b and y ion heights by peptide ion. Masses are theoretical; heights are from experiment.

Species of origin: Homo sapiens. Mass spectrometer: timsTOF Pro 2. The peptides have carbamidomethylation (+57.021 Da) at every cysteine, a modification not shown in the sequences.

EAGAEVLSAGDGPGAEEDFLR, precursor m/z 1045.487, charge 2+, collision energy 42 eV
435.271|24 = y3
557.257|77 = b6
670.341|62 = b7
757.373|11 = b8
808.384|49 = y6
828.410|63 = b9
885.431|79 = b10
1000.458|22 = b11
1033.495|47 = y9
1090.516|35 = y10
1205.543|100 = y11
1262.565|24 = y12
1282.591|28 = b15
1333.602|27 = y13
1411.634|35 = b16
1420.634|38 = y14

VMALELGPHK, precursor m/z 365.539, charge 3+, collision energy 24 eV
231.116|45 = b2
276.169|100 = y5²⁺
381.224|55 = y3
397.232|62 = y7²⁺
432.751|64 = y8²⁺
438.246|56 = y4
498.271|92 = y9²⁺
551.330|74 = y5
680.373|85 = y6
793.457|60 = y7
864.494|82 = y8

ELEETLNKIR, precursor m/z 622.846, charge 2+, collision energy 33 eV
288.203|61 = y2
372.177|39 = b3
416.298|9 = y3
501.219|62 = b4
530.341|67 = y4
643.425|46 = y5
744.473|69 = y6
873.515|100 = y7
957.489|11 = b8
1002.558|76 = y8
1070.573|11 = b9

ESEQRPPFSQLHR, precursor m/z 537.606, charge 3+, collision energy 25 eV
312.178|62 = y2
320.680|67 = y5²⁺
425.262|100 = y3
593.778|77 = b10²⁺
633.347|67 = y10²⁺
640.353|67 = y5
697.868|86 = y11²⁺
741.384|11 = y12²⁺
787.421|99 = y6
884.474|29 = y7

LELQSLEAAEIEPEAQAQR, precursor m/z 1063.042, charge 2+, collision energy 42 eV
243.134|21 = b2
303.178|43 = y2
356.218|41 = b3
374.215|71 = y3
502.273|49 = y4
684.393|35 = b6
799.406|62 = y7
813.435|41 = b7
884.472|49 = b8
928.448|52 = y8
955.509|28 = b9
1041.532|100 = y9
1084.552|44 = b10
1170.575|17 = y10
1197.636|38 = b11
1241.612|39 = y11
1312.649|17 = y12
1326.679|44 = b12
1441.692|25 = y13
1554.776|36 = y14

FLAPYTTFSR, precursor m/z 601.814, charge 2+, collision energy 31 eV
261.160|33 = b2
409.219|17 = y3
510.267|37 = y4
611.315|45 = y5
774.378|29 = y6
794.408|38 = b7
871.431|85 = y7
942.468|100 = y8
1055.552|5 = y9